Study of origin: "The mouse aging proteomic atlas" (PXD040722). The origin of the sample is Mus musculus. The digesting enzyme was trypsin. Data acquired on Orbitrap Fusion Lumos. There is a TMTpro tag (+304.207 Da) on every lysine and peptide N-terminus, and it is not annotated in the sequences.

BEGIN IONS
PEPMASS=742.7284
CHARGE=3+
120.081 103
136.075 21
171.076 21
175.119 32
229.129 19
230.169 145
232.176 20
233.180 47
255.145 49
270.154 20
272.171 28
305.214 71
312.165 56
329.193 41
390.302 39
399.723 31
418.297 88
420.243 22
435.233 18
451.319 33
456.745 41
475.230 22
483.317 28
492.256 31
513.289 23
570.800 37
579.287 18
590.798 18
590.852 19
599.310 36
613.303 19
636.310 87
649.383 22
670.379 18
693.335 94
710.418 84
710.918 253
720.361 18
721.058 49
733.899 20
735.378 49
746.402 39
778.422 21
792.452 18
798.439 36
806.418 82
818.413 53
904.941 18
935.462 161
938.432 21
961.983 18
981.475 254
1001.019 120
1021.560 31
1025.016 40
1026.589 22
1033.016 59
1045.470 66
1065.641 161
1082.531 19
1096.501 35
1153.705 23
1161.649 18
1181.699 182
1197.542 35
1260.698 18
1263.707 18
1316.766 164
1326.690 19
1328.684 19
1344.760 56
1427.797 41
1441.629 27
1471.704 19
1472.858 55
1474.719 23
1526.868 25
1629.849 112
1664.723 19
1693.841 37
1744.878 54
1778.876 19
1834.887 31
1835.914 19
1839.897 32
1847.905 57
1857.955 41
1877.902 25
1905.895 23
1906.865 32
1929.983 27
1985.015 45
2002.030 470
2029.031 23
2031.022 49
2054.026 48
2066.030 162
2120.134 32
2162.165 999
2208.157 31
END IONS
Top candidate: IDKTDYM[Oxidation]VGSYGPR
Conf.: very high
Mods: oxidation on M7 | Theoretical neutral mass: 2225.1647 Da | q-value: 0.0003 | Protein match: Rho GDP-dissociation inhibitor 1 (Arhgdia, Q99PT1) | Location: 139-152 | Taxon: Mus musculus | Measured neutral mass: 2225.163 Da
Assignments:
- 136.075: imm. Y
- 175.119: y1
- 255.145: y2-NH3
- 272.171: y2
- 305.214: whole tag
- 312.165: y3-NH3
- 329.193: y3
- 390.302: a1
- 418.297: b1
- 475.230: y4-NH3
- 483.317: b3(2+)
- 492.256: y4
- 579.287: y5
- 636.310: y6
- 735.378: y7
- 746.402: b7(2+)
- 818.413: y8-CH4SO
- 904.941: y13(2+)
- 981.475: y9-CH4SO
- 1045.470: y9
- 1096.501: y10-CH4SO
- 1153.705: a5
- 1181.699: b5
- 1316.766: a6
- 1344.760: b6
- 1427.797: b7-CH4SO
- 1526.868: b8-CH4SO
- 1629.849: y12-CH4SO
- 1693.841: y12
- 1744.878: y13-CH4SO